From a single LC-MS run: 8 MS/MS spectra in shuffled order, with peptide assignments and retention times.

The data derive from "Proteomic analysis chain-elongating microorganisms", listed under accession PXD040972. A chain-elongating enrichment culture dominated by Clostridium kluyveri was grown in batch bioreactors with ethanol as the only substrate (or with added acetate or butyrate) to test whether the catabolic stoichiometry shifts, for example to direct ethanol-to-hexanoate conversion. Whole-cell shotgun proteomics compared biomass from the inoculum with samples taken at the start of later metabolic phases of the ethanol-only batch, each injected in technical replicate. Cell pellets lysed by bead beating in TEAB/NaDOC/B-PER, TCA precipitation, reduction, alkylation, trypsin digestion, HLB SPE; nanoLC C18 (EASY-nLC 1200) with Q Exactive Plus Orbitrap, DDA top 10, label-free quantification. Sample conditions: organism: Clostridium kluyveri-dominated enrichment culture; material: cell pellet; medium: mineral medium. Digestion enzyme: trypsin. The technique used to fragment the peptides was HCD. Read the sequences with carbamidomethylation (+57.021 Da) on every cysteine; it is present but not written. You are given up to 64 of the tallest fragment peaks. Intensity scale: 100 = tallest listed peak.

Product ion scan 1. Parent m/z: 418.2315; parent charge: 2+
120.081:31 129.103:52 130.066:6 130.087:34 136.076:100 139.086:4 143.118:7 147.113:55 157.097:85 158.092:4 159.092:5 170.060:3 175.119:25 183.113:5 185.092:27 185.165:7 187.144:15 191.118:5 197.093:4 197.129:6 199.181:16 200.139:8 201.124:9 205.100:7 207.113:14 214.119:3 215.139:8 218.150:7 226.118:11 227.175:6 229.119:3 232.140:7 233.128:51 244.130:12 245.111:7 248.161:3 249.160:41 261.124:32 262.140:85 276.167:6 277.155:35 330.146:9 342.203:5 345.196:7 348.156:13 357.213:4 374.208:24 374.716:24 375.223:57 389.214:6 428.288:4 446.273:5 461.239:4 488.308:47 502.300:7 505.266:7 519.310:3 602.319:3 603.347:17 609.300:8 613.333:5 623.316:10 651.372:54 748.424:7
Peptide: SPYLIDK
Certainty: 0.99
Marked peaks:
136.076: imm(Y)
157.097: a2
262.140: y2
375.223: y3
147.113: y1
651.372: y5
129.103: y1-H2O
233.128: PY-CO internal
488.308: y4
249.160: YL-CO internal
277.155: YL internal
130.087: y1-NH3
261.124: PY internal
185.092: b2
374.208: PYL internal
374.716: y6^2+
199.181: LI-CO internal
348.156: b3
244.130: y2-H2O
330.146: b3-H2O
201.124: ID-CO internal
245.111: y2-NH3
748.424: y6
505.266: YLID internal
227.175: LI internal
342.203: LID internal
461.239: b4
357.213: y3-H2O
229.119: ID internal
602.319: PYLID internal
tR = 29.2 min

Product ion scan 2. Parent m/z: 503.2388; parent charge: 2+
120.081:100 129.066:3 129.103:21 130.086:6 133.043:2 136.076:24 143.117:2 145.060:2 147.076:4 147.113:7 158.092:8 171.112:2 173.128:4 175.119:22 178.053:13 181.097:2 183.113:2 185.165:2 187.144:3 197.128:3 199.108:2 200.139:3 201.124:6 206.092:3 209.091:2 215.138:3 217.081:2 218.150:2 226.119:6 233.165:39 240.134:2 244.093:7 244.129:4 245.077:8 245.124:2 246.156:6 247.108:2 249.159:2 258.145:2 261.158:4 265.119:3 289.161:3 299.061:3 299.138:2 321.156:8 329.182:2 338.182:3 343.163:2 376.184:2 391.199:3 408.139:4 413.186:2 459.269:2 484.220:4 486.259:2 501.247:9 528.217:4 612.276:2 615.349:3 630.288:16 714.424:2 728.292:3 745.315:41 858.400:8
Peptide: FIDEYYR
Certainty: 0.99
Marked peaks:
120.081: imm(F)
745.315: y5
233.165: a2
136.076: imm(Y)
175.119: y1
630.288: y4
501.247: y3
321.156: y2-NH3
158.092: y1-NH3
245.077: DE internal
858.400: y6
408.139: DEY internal
484.220: y3-NH3
261.158: b2
338.182: y2
728.292: y5-NH3
376.184: b3
612.276: y4-H2O
217.081: DE-CO internal
tR = 52.3 min

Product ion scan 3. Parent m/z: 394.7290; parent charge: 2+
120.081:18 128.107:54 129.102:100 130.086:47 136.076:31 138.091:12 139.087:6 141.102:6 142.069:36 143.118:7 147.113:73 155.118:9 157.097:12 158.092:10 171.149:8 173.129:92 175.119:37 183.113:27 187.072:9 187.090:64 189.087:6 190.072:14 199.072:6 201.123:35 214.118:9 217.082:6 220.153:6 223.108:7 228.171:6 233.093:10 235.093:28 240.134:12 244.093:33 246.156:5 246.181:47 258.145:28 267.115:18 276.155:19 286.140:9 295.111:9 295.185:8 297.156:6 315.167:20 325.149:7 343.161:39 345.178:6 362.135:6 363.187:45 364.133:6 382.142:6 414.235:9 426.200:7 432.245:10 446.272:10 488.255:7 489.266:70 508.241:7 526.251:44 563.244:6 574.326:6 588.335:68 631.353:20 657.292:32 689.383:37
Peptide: VTVGGEVK
Certainty: 0.99
Marked peaks:
129.102: y1-H2O
173.129: a2
147.113: y1
489.266: y5
588.335: y6
246.181: y2
130.086: y1-NH3
343.161: VGGE internal
689.383: y7
201.123: b2
244.093: GGE internal
258.145: TVG internal
183.113: b2-H2O
315.167: TVGG internal
240.134: TVG-H2O internal
432.245: y4
414.235: b5
214.118: VGG internal
286.140: GEV internal
228.171: y2-H2O
tR = 11.4 min

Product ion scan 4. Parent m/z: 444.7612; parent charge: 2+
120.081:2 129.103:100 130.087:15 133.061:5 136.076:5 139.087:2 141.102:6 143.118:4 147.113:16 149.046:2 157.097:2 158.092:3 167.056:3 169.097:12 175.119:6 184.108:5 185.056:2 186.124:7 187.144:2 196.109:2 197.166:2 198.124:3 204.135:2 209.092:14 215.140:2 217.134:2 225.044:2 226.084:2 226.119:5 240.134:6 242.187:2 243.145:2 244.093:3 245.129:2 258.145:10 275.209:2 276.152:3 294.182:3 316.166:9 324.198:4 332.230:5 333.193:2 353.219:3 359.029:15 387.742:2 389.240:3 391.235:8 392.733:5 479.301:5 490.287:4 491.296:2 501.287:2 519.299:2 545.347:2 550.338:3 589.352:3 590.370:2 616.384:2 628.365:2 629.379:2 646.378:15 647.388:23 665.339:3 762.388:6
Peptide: NKGVTLEK
Certainty: 0.99
Marked peaks:
129.103: y1-H2O
147.113: y1
130.087: y1-NH3
646.378: y6
258.145: y2-H2O
226.119: b2-NH3
490.287: y4
276.152: y2
589.352: y5
389.240: y3
387.742: y7^2+
243.145: b2
628.365: y6-H2O
tR = 3.8 min

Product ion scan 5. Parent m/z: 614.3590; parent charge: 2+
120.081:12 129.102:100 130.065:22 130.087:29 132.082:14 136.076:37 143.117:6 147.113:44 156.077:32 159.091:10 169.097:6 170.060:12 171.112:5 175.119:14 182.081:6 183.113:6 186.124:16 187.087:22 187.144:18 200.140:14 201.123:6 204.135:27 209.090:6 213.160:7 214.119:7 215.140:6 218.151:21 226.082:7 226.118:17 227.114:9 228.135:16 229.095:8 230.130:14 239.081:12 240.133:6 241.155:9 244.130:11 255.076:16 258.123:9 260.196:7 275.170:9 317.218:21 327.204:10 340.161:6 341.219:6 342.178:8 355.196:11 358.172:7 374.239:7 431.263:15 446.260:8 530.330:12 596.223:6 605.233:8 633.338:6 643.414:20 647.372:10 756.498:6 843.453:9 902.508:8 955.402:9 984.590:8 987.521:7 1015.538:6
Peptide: DKNNILVNLGK
Certainty: 0.99
Marked peaks:
129.102: y1-H2O
147.113: y1
130.087: y1-NH3
204.135: y2
317.218: y3
643.414: y6
226.118: b2-H2O
186.124: y2-H2O
431.263: y4
530.330: y5
244.130: b2
327.204: LVN internal
984.590: y9
342.178: NNI internal
358.172: b3
756.498: y7
340.161: b3-H2O
341.219: NIL internal
tR = 48.8 min

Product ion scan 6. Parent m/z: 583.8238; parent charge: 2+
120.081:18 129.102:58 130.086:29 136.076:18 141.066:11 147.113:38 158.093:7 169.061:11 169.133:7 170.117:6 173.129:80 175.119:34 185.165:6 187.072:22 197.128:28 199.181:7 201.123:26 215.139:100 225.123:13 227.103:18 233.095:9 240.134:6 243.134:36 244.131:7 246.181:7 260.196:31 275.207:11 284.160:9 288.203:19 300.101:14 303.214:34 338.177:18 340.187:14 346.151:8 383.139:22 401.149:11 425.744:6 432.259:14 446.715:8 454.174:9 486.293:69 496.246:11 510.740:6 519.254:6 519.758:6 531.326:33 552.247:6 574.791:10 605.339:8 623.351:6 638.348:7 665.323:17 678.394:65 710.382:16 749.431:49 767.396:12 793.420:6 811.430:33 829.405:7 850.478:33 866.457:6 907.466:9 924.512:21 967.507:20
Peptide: ELLTSHPEIK
Certainty: 0.99
Marked peaks:
215.139: a2
486.293: y4
129.102: y1-H2O
147.113: y1
243.134: b2
811.430: y7
260.196: y2
130.086: y1-NH3
924.512: y8
710.382: y6
340.187: PEI internal
225.123: b2-H2O
605.339: y5-H2O
793.420: y7-H2O
623.351: y5
tR = 35.9 min

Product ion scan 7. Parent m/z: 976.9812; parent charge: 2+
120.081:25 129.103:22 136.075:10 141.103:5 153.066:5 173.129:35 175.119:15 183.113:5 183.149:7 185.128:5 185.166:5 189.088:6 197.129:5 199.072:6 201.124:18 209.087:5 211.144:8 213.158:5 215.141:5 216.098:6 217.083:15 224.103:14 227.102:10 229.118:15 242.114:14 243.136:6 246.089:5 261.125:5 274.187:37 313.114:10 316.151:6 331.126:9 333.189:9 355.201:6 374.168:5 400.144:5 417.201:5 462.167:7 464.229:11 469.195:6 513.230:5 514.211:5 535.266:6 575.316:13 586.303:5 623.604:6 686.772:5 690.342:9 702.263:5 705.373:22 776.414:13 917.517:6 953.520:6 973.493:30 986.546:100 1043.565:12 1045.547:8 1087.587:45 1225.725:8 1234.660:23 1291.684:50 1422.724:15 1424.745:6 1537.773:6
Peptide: SIDTNMGFTPLAGLAMGTR
Certainty: 0.99
Marked peaks:
986.546: y10
1291.684: y13
1087.587: y11
173.129: a2
120.081: imm(F)
1234.660: y12
705.373: y7
201.124: b2
217.083: DT internal
175.119: y1
229.118: ID internal
1422.724: y14
776.414: y8
464.229: y4
313.114: DTN-H2O internal
331.126: DTN internal
333.189: y3
211.144: PL internal
183.149: PL-CO internal
462.167: DTNM internal
189.088: DT-CO internal
199.072: DT-H2O internal
535.266: y5
316.151: b3
216.098: TN internal
514.211: b5-NH3
246.089: NM internal
185.128: LA internal
417.201: b4
513.230: b5-H2O
183.113: b2-H2O
tR = 110.9 min

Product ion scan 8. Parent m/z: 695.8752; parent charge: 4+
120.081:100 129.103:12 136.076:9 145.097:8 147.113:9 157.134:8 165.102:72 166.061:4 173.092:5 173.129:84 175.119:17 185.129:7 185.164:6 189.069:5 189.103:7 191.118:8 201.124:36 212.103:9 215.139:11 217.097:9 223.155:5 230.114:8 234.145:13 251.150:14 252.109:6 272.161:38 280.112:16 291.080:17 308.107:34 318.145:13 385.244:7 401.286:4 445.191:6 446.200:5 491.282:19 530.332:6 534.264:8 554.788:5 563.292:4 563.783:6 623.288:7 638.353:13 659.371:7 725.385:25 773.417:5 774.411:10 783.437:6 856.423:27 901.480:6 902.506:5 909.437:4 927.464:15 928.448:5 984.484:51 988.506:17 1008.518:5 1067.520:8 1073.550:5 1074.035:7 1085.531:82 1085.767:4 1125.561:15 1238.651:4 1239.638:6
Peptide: SLALLHNQGSGHTLIIHSQNEEIIR
Certainty: 0.99
Marked peaks:
173.129: a2
272.161: b3
201.124: b2
988.506: y8
175.119: y1
1125.561: y9
385.244: b4
659.371: y5
530.332: y4
901.480: y7
783.437: y13^2+
773.417: y6
1073.550: y19^2+
563.292: y9^2+
1238.651: y10
401.286: y3
Likely interfering peptide: FCTGAMSFGSISK (2+, m/z 696.82): y1 147.113, y2 234.145, b2 308.107, y5 491.282, y6 638.353, y7 725.385, y8 856.423, y9 927.464, y10 984.484, y11 1085.531
tR = 77.0 min